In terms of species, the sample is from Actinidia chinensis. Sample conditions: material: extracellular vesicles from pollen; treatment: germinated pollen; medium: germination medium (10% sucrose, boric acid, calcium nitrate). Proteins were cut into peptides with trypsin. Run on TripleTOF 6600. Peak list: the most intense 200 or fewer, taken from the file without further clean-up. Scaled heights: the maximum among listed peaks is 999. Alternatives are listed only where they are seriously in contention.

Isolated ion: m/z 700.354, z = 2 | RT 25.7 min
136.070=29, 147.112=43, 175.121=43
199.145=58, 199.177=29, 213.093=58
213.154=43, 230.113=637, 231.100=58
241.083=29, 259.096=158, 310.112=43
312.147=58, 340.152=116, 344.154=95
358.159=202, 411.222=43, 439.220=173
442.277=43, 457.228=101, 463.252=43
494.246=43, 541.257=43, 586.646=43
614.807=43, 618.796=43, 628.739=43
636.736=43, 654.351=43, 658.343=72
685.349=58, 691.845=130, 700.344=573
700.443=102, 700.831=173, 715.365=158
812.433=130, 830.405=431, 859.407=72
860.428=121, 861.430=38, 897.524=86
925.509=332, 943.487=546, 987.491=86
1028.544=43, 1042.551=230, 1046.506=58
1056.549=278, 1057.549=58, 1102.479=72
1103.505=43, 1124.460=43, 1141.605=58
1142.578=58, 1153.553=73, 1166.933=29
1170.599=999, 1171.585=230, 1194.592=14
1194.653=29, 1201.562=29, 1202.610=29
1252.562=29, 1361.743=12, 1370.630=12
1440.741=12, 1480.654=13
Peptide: EEVVLDGSEAPVR (very high, 99%)
Mods: none | Formula: C59H98N16O23 | Calculated monoisotopic mass: 1398.6991 Da | Intensity explained: 33% | Bonds covered: 8 of 12 | Protein match: Tripeptidyl-peptidase 2 (CEY00_Acc28065, A0A2R6PM79) | Position in protein: 843-855 | Protein's organism: Actinidia chinensis | Observed mass: 1398.693 Da | Residues whose order the peaks leave open: S8-E9, A10-V12
Explained peaks:
y1	175.121
a2	231.100
b2-H2O	241.083
b2	259.096
b3-H2O	340.152
b3	358.159
b4-H2O	439.220
y4	442.277
b4	457.228
y6	658.343
b6	685.349
parent-NH3++	691.845
y7	715.365
y8	830.405
y9	943.487
y10	1042.551
y11	1141.605